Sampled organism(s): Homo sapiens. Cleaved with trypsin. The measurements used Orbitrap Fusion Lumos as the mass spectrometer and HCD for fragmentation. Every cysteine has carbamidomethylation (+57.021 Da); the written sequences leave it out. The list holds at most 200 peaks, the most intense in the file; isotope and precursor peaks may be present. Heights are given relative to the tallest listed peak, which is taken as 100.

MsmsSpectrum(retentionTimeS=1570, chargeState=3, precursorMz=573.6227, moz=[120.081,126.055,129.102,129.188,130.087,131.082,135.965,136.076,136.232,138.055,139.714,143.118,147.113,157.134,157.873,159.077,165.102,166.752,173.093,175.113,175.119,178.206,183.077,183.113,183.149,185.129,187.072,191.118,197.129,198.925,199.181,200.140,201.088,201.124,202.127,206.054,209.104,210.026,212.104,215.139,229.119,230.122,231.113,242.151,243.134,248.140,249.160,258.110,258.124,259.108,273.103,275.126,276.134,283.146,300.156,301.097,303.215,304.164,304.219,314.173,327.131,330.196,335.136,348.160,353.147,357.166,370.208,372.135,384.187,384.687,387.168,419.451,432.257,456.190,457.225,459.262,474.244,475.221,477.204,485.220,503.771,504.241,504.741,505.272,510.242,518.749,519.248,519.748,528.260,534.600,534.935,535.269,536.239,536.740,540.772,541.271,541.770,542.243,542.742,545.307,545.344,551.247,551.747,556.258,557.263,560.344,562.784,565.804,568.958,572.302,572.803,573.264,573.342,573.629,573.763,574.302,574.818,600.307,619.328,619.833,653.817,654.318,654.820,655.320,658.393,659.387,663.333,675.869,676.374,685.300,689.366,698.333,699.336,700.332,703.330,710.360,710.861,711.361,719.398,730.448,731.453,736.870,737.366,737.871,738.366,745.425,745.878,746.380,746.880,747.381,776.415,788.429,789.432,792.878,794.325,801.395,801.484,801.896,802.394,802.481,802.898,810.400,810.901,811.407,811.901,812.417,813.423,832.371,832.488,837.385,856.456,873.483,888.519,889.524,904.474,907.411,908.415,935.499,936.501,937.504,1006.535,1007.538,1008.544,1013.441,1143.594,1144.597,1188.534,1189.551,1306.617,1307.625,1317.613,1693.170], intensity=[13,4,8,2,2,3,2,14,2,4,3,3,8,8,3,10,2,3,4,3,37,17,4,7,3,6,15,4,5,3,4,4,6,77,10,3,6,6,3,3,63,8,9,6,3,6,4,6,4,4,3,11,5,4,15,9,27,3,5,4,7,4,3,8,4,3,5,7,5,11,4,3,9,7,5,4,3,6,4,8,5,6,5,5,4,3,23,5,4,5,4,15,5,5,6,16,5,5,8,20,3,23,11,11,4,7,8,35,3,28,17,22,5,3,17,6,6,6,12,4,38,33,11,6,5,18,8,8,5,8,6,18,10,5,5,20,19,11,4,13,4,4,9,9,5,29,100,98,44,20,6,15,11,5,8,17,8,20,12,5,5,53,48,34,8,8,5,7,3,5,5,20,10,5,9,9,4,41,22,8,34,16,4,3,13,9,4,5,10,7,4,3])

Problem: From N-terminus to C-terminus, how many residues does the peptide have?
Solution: 14 residues long.

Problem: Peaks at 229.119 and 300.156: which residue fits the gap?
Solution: The distance between the peaks is 71.037, which fits the residue mass of alanine (A), 71.037.

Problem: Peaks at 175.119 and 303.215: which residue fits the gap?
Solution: Taking the difference yields 128.096, in agreement with lysine (K), residue mass 128.095.

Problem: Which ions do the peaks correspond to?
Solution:
Imm-F 120.08
internal AI-CO 157.13
internal EA-CO 173.09
y1 175.12
internal EA-H2O 183.08
internal AI 185.13
internal EA 201.09
a2 201.12
a2 isotope 202.13
internal HA 209.10
internal LE-CO 215.14
b2 229.12
b2 isotope 230.12
internal LE 243.13
internal M[+31.9898]H-CO 273.10
b3 300.16
internal M[+31.9898]H 301.10
y2 303.22
y2 isotope 304.22
internal EAI 314.17
y5^2+ 330.20
b6-H2O^2+ 348.16
b6^2+ 357.17
internal M[+31.9898]HA 372.14
y3 432.26
internal EAIM[+31.9898] 477.20
internal AIM[+31.9898]H 485.22
y8^2+ 503.77
y4 545.34
p^3+ 573.63
y10^2+ 653.82
y10^2+ isotope 654.32
y10^2+ 2nd isotope 654.82
y10^2+ 3rd isotope 655.32
y5 659.39
y11^2+ 710.36
y11^2+ isotope 710.86
y11^2+ 2nd isotope 711.36
y12-H2O^2+ 736.87
y12-NH3^2+ 737.37
y12-NH3^2+ isotope 737.87
y12-NH3^2+ 2nd isotope 738.37
y12^2+ 745.88
y12^2+ isotope 746.38
y12^2+ 2nd isotope 746.88
y12^2+ 3rd isotope 747.38
y6 788.43
y6 isotope 789.43
y13-H2O^2+ 801.40
y13-H2O^2+ isotope 801.90
y13-H2O^2+ 2nd isotope 802.39
y13-H2O^2+ 3rd isotope 802.90
y13^2+ 810.40
y13^2+ isotope 810.90
y13^2+ 2nd isotope 811.41
y7 935.50
y7 isotope 936.50
y7 2nd isotope 937.50
y8 1006.54
y8 isotope 1007.54
y8 2nd isotope 1008.54
y9 1143.59
y9 isotope 1144.60
y10 1306.62
y10 isotope 1307.63

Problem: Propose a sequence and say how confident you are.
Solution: VEAIM[+31.9898]HAFENLEKR
Match confidence: fairly confident

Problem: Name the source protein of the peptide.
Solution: Histone-lysine N-methyltransferase SETD5 (SETD5, Q9C0A6), residues 515 to 528.

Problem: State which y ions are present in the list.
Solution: y1, y2, y3, y4, y5, y6, y7, y8, y9, y10, y11, y12 and y13.